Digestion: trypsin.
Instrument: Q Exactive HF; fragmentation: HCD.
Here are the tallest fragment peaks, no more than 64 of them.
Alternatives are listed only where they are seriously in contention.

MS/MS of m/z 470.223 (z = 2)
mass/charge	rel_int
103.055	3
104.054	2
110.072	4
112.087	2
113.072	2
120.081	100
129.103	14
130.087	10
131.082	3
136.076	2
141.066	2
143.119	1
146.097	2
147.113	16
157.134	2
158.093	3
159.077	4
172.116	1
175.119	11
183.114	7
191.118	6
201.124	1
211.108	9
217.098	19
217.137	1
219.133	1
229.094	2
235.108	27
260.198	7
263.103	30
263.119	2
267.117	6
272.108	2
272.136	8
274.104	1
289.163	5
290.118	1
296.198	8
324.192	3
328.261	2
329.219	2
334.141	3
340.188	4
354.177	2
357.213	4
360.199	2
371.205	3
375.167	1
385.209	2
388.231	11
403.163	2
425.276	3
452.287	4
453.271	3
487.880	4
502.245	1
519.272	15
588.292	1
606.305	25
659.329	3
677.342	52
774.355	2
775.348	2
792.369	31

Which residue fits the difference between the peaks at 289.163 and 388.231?
Difference 99.068, in line with valine (V) (residue mass 99.068).

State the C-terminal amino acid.
Residue: arginine (R).

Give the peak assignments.
175.12 [y1 +R], 289.16 [y2 +N], 388.23 [y3 +V], 519.27 [y4 +M], 606.31 [y5 +S], 677.34 [y6 +A], 792.37 [y7 +D], 263.10 [b2 +FD], 334.14 [b3 +A], 158.09 [y1-NH3], 272.14 [y2-NH3], 371.21 [y3-NH3], 502.25 [y4-NH3], 588.29 [y5-H2O], 659.33 [y6-H2O], 774.36 [y7-H2O], 775.35 [y7-NH3], 403.16 [b4-H2O], 235.11 [a2], 131.08 [int. AS-CO], 141.07 [int. AS-H2O], 159.08 [int. AS], 272.11 [int. ASM-H2O], 274.10 [int. DAS], 290.12 [int. ASM], 104.05 [M immonium], 112.09 [R-NH3 immonium], 120.08 [F immonium]

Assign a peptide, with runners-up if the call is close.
{"FDASMVNR": "almost certain, 99%"}

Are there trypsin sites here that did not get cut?
Missed sites: 0.